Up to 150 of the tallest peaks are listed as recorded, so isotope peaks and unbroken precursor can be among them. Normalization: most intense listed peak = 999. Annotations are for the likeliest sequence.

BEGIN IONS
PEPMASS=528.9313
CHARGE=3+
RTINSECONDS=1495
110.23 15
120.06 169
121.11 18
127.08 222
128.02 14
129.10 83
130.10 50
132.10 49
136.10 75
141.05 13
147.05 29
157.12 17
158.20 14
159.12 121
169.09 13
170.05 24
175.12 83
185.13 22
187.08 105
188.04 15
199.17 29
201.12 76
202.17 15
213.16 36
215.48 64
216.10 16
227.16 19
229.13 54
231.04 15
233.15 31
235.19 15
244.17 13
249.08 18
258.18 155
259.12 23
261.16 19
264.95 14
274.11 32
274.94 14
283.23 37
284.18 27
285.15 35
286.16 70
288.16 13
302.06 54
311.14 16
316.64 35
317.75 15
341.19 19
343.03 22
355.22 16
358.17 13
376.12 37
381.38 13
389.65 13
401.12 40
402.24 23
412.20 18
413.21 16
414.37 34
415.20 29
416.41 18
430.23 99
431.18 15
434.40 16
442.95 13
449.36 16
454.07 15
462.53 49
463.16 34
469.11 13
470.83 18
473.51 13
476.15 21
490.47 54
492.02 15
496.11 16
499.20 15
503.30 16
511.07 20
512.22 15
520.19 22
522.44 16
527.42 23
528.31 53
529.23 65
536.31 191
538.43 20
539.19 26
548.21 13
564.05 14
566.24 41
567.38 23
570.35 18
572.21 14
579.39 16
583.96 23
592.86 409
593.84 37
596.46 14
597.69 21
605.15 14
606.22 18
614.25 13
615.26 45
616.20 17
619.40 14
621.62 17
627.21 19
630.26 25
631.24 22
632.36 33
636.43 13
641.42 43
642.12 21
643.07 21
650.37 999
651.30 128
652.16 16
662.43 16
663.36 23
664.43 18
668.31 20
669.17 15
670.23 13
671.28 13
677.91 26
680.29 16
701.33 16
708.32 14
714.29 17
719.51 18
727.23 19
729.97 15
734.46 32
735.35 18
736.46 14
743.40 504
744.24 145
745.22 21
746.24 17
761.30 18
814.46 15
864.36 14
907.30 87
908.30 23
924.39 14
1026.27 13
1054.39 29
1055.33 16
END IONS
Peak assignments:
650.37	y10++
743.40	y11++
592.86	y9++
536.31	y8++
120.06	immonium F
258.18	a2+
159.12	immonium W
430.23	y3+
907.30	y7-NH3+
175.12	y1+
136.10	immonium Y
286.16	b2+
401.12	b3+
632.36	y5+
274.11	y2+
908.30	y7-NH3+ iso1
431.18	y3+ iso1
Ranking: {"VWDLFYESDRVR": "99%"}
Bond coverage: 8 of 11; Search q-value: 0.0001; From protein: Eukaryotic translation initiation factor 3 subunit C (eIF3c, A1ZAX1); Taxon: Drosophila melanogaster; Precursor neutral mass: 1583.772 Da

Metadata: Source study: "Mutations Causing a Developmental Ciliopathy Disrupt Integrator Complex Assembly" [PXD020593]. Species in the dataset: Drosophila melanogaster and Homo sapiens. Conditions of this sample: strain: S2. Protease for the digest: trypsin. MS/MS acquired on Orbitrap Fusion. Fragment tolerance: 0.5 m/z.